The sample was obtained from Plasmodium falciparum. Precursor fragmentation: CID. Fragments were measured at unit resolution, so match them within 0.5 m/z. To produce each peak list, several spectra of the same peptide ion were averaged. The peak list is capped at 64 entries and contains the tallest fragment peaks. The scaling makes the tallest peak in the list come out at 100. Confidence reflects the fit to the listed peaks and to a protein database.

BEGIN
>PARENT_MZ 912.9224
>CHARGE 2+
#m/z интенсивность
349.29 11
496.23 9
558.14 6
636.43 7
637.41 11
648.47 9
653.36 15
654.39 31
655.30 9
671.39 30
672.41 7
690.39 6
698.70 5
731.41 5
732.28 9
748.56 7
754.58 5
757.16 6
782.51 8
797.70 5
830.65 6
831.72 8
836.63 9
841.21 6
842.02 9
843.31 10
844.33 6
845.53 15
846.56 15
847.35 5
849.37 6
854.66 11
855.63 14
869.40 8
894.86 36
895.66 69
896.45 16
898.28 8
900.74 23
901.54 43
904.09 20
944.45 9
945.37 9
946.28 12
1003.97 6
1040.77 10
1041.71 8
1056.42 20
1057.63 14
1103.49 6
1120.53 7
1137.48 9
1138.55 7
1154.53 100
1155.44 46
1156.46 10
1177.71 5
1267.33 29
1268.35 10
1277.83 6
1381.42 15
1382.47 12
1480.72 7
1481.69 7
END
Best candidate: NTEVNLPES(ph)LNNATTK
Probability: 45%
Other possibilities: NTEVNLPESLNNAT(ph)TK 25%; NTEVNLPESLNNATT(ph)K 25%
Assigned peaks (first sequence): 349.29 = y(3), 558.14 = b(5), 648.47 = y(6), 653.36 = b(6)-H2O, 654.39 = b(6)-NH3, 655.30 = b(6)-NH3 isotope, 671.39 = b(6), 672.41 = b(6) isotope, 830.65 = y(8)-H3PO4, 904.09 = precursor-H2O++, 1056.42 = y(10)-H3PO4, 1137.48 = y(10)-NH3, 1138.55 = y(10)-NH3 isotope, 1154.53 = y(10), 1155.44 = y(10) isotope, 1177.71 = b(10), 1381.42 = y(12), 1382.47 = y(12) isotope, 1480.72 = y(13), 1481.69 = y(13) isotope